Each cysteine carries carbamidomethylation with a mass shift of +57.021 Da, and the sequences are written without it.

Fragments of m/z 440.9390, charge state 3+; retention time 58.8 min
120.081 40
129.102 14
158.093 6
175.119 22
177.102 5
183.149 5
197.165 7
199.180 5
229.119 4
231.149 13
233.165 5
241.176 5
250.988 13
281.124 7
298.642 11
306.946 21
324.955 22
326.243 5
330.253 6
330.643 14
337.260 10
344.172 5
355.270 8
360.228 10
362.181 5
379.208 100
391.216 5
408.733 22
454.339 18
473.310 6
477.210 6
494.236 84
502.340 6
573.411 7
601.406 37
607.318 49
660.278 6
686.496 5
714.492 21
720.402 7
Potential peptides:
1) KLLVFLLDGFR [0.99]
Theoretical neutral mass: 1319.7965 Da
Precursor mass error: -1.0 ppm
Matched intensity: 70%
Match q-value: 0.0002
Protein: Glycerophosphocholine cholinephosphodiesterase ENPP6 (ENPP6, Q6UWR7)
Residues: 25-35
Protein's organism: Homo sapiens
Measured neutral mass: 1319.795 Da
Annotation: 175.119 -> y1, 379.208 -> y3, 494.236 -> y4, 607.318 -> y5, 720.402 -> y6, 355.270 -> b3, 454.339 -> b4, 601.406 -> b5, 714.492 -> b6, 158.093 -> y1-NH3, 362.181 -> y3-NH3, 477.210 -> y4-NH3, 337.260 -> b3-H2O, 573.411 -> a5, 686.496 -> a6, 229.119 -> internal LD, 326.243 -> internal LLV, 360.228 -> internal LVF, 473.310 -> internal LLVF, 120.081 -> imm. F

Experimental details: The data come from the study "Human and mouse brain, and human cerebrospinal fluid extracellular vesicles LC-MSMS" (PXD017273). Species listed for the study: Homo sapiens and Mus musculus. Sample details: material: cerebrospinal fluid extracellular vesicles; extract: phosphatidylserine affinity capture (MagCapture), in-gel digestion. The protease used was trypsin. How were the spectra acquired? On Q Exactive HF, using HCD.